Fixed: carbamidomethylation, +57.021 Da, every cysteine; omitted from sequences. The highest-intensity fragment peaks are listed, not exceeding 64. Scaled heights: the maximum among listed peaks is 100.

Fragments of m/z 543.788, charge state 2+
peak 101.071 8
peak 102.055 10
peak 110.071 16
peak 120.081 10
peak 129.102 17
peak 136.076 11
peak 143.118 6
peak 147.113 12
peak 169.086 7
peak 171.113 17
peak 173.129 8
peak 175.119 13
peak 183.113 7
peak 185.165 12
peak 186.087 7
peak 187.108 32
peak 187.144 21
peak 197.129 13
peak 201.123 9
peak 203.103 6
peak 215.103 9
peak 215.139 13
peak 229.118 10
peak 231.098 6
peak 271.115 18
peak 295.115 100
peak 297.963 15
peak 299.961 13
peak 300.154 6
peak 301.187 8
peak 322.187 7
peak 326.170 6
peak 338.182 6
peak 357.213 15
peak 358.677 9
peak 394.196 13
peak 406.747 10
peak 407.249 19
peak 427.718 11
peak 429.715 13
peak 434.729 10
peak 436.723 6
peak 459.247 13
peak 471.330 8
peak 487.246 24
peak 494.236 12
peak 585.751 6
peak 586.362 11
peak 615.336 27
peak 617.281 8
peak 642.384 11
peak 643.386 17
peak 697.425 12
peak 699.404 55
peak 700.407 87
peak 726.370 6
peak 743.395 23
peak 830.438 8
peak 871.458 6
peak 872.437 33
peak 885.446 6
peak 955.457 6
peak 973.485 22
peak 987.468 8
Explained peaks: 101.071 [Imm-Q] | 102.055 [Imm-E] | 110.071 [Imm-H] | 120.081 [Imm-F] | 175.119 [y1] | 187.144 [a2] | 197.129 [b2-H2O] | 215.139 [b2] | 322.187 [y2] | 326.170 [b3-H2O] | 427.718 [y7-H2O++] | 436.723 [y7++] | 459.247 [y3] | 487.246 [y8++] | 615.336 [y5] | 726.370 [y6-NH3] | 743.395 [y6] | 872.437 [y7] | 973.485 [y8]
Candidates, best first:
1. ITEQGVHFR (confidence 99%)
Mods: none | Elemental formula: C48H75N15O14 | Calculated monoisotopic mass: 1085.5618 Da | Neutral mass: 1085.561 Da | Order not shown by the fragments: G5-V6

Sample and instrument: enzyme=trypsin. Instrument and fragmentation method: Orbitrap Exploris 480, HCD.